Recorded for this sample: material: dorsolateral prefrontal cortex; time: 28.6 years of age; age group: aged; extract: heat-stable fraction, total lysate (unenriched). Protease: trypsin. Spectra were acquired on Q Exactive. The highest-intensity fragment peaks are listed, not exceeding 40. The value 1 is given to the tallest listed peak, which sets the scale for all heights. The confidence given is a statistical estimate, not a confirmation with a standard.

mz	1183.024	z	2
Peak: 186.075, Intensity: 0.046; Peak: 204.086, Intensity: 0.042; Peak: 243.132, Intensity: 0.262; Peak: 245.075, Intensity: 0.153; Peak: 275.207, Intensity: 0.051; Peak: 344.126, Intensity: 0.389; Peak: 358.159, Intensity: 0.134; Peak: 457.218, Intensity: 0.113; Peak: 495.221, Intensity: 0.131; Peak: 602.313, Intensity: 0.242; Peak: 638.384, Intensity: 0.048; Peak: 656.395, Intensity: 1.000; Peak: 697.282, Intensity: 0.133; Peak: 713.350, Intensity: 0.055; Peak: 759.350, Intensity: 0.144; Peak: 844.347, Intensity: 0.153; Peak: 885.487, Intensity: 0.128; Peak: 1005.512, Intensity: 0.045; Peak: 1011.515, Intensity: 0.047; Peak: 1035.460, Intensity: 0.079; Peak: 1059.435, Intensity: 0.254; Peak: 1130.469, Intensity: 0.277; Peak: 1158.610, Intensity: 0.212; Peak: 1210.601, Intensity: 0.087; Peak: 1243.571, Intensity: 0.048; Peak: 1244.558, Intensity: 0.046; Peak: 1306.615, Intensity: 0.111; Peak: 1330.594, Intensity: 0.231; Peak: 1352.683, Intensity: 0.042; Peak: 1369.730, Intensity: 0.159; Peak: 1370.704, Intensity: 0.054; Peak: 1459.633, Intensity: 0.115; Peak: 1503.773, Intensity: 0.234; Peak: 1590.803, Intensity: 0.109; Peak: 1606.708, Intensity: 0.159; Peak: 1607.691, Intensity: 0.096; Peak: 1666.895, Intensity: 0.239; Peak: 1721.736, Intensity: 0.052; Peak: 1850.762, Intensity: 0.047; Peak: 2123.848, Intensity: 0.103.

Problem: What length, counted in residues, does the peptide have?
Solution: Peptide length = 22 residues.

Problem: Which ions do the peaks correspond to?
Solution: 1130.469: y11, 1059.435: y10, 1330.594: y13, 1606.708: y15, 844.347: y8, 759.350: b7, 697.282: y7, 495.221: y5, 1459.633: y14, 1306.615: b12, 2123.848: y20, 1035.460: b9, 1721.736: y16, 1243.571: y12, 1850.762: y17

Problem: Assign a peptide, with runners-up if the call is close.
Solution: IKSGEEDFESLASQFSDCSSAK
Assignment confidence: very strong

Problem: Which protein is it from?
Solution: Peptidyl-prolyl cis-trans isomerase (PIN1, I2CYP4, Macaca mulatta), residues 96 to 117; number of other genes with the same peptide: 2.

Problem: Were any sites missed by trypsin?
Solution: Yes, 1: after K2.

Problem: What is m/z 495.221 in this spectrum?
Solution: At m/z 495.221: y5, corresponding to the last 5 residues (CSSAK), charge 1+.